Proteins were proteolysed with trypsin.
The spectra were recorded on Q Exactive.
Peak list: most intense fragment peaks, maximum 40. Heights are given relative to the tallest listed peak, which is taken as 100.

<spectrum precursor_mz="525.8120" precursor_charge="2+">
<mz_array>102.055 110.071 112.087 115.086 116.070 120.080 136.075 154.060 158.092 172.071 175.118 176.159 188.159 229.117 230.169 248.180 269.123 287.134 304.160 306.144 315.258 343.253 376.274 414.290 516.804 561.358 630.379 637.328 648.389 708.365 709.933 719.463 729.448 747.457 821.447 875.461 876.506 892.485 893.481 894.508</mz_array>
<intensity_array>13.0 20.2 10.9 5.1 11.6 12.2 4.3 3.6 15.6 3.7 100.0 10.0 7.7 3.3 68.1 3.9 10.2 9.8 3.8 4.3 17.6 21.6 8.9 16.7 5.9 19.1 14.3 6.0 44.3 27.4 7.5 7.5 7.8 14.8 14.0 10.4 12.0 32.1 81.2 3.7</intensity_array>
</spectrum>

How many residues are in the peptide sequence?
It contains 7 residues.

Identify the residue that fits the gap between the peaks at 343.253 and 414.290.
With a residue mass of 71.037, alanine (A) matches the gap of 71.037.

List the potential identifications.
1) (tmt)-IAFSVER | firm, 99%

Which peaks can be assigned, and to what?
y1 175.118, y2 304.160, y5 637.328, y6 708.365, b1 343.253, b2 414.290, b3 561.358, b4 648.389, b5 747.457, b6 876.506, y1-17 158.092, y2-17 287.134, b4-18 630.379, b5-18 729.448, a1 315.258, a5 719.463, p-18^2 516.804, int VE 229.117, int AFS 306.144, imm E 102.055, imm R-17 112.087, imm F 120.080, intact tag 230.169

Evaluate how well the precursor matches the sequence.
The m/z should be 525.8109 in theory, so the error is +2.1 ppm.

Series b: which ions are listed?
b1, b2, b3, b4, b5 and b6.